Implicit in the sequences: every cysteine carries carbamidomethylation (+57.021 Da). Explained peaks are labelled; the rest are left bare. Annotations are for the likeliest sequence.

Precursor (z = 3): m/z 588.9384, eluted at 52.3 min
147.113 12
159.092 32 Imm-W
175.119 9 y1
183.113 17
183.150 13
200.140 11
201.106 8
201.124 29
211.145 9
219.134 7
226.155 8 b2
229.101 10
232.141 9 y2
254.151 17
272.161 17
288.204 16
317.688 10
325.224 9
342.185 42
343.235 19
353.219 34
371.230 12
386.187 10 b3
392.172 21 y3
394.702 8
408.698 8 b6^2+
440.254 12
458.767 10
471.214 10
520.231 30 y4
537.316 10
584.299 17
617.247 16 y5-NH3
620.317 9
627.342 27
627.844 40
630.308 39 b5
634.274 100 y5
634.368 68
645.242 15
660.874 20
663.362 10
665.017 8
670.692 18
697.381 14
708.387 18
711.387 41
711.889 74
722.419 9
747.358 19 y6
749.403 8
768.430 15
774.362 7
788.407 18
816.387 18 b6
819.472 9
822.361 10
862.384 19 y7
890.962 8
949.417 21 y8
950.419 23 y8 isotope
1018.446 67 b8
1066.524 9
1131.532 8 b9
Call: KPCPFWSDINQCGR
Match confidence: very strong, 99%
PTMs: only the fixed ones
Theoretical neutral mass: 1763.7872 Da
Precursor error: +3.5 ppm
Bonds covered: 11 of 13
Order not fixed by the main ion series: K1-P2, P4-F5

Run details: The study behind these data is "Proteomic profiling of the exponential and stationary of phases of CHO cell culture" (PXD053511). organism=Cricetulus griseus. The sample: strain: CHO-K1GS (non-antibody producing); material: cell pellet; medium: CD FortiCHO with 4 mM L-glutamine; treatment: cycloheximide before harvest; dose: 100 µg/ml for 5 min; time: 96 h (exponential phase). Digestion: trypsin. Spectra from Orbitrap Eclipse, fragmentation method HCD.